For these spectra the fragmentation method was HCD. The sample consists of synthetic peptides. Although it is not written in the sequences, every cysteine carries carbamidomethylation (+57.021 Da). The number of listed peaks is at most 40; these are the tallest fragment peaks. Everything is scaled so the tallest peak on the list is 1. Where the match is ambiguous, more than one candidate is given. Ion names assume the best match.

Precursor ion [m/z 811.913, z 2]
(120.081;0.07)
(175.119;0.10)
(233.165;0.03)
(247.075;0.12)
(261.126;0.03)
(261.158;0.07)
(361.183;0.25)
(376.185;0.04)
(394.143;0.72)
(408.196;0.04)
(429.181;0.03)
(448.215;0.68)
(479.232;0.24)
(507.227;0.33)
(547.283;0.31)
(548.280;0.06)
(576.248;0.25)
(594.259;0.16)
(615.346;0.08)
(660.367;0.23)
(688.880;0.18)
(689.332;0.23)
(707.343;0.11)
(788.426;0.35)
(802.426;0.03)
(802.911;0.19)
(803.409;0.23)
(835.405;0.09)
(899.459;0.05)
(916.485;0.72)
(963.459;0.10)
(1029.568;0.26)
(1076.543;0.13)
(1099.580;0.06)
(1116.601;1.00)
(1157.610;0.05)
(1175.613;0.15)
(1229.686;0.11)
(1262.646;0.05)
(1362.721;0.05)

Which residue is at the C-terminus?
Arginine (R).

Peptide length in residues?
Number of residues: 14.

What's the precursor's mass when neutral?
Subtract 1.00728 from the m/z and multiply the result by 2: 1621.811 Da.

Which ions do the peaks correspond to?
y1 +R: 175.12
y3 +GE: 361.18
y4 +S: 448.22
y5 +V: 547.28
y6 +L: 660.37
y7 +Q: 788.43
y8 +Q: 916.49
y9 +I: 1029.57
y10 +S: 1116.60
y11 +I: 1229.69
y11²⁺: 615.35
y12²⁺ +F: 688.88
b2 +MD: 247.08
b3 +F: 394.14
b4 +I: 507.23
b5 +S: 594.26
b6 +I: 707.34
b7 +Q: 835.41
b8 +Q: 963.46
b9 +L: 1076.54
b10 +V: 1175.61
b11 +S: 1262.65
y8-NH3: 899.46
y10-NH3: 1099.58
b5-H2O: 576.25
b6-H2O: 689.33
b10-H2O: 1157.61
a4: 479.23
prec-H2O²⁺: 802.91
internal FI-CO: 233.17
internal FI: 261.16
internal DFI: 376.19
imm F: 120.08
prec-H2O²⁺ M+1: 803.41

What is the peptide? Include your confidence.
MDFISIQQLVSGER
Assignment confidence: very strong, 99%
Runners-up: -

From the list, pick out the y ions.
y1, y3, y4, y5, y6, y7, y8, y9, y10, y11 and y12.

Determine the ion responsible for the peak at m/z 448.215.
That peak, m/z 448.215, is y4: the last 4 residues (SGER), charge 1+.